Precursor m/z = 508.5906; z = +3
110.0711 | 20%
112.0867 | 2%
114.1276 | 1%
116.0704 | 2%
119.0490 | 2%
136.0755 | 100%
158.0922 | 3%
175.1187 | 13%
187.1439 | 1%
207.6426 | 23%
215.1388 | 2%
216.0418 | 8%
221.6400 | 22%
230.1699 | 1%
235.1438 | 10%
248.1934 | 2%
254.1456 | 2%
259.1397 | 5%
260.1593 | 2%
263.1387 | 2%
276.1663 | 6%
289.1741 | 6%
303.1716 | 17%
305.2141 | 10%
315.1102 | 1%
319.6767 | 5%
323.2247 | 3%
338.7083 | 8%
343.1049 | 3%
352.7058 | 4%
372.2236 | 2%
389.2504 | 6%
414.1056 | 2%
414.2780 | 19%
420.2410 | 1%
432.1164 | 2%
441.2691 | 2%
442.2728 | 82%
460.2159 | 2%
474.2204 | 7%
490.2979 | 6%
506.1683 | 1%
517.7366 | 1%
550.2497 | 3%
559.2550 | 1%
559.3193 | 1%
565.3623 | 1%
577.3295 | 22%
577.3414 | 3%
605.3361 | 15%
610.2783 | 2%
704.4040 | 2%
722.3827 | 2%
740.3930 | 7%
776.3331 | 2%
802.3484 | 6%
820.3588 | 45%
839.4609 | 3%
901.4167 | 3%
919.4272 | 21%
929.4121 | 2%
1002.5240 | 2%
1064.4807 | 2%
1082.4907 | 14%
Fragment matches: 175.1187 -> y1 | 276.1663 -> y2 | 389.2504 -> y3 | 490.2979 -> y4 | 577.3295 -> y5 | 820.3588 -> y6 | 919.4272 -> y7 | 460.2159 -> y7^2 | 1082.4907 -> y8 | 442.2728 -> b1 | 221.6400 -> b1^2 | 605.3361 -> b2 | 303.1716 -> b2^2 | 704.4040 -> b3 | 352.7058 -> b3^2 | 474.2204 -> b4^2 | 517.7366 -> b5^2 | 158.0922 -> y1-NH3 | 259.1397 -> y2-NH3 | 372.2236 -> y3-NH3 | 559.3193 -> y5-H2O | 802.3484 -> y6-H2O | 901.4167 -> y7-H2O | 1064.4807 -> y8-H2O | 559.2550 -> b6-H2O^2 | 414.2780 -> a1 | 577.3414 -> a2 | 187.1439 -> int TL-CO | 215.1388 -> int TL | 235.1438 -> int YV-CO | 263.1387 -> int YV | 315.1102 -> int VY(+79.97)-CO | 343.1049 -> int VY(+79.97) | 414.1056 -> int Y(+79.97)ST-H2O | 432.1164 -> int Y(+79.97)ST | 506.1683 -> int YVY(+79.97) | 110.0711 -> Imm-H | 112.0867 -> Imm-R-NH3 | 136.0755 -> Imm-Y | 216.0418 -> Imm-Y(ph) | 305.2141 -> cleaved tag
Putative peptide: (+304.21)-HYVY(+79.97)STLTR
Est. probability: 99%
Also possible: n/a
Molecular formula: C60[13C]7H104N15[15N]2O21P
Calculated mass: 1522.7506 Da
Error: -0.4 ppm
Explained intensity: 86%
Cleavages seen: 8 of 8
Protein match: Protein FAM83B (FAM83B, Q5T0W9)
Organism: Homo sapiens
Observed mass: 1522.750 Da
Order not fixed by the main ion series: none

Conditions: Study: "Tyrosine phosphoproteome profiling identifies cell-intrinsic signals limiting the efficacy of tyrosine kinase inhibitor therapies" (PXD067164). This one is from Homo sapiens. Proteolysis: trypsin. Mass spectrometer: Orbitrap Exploris 480. Fragmentation method: HCD.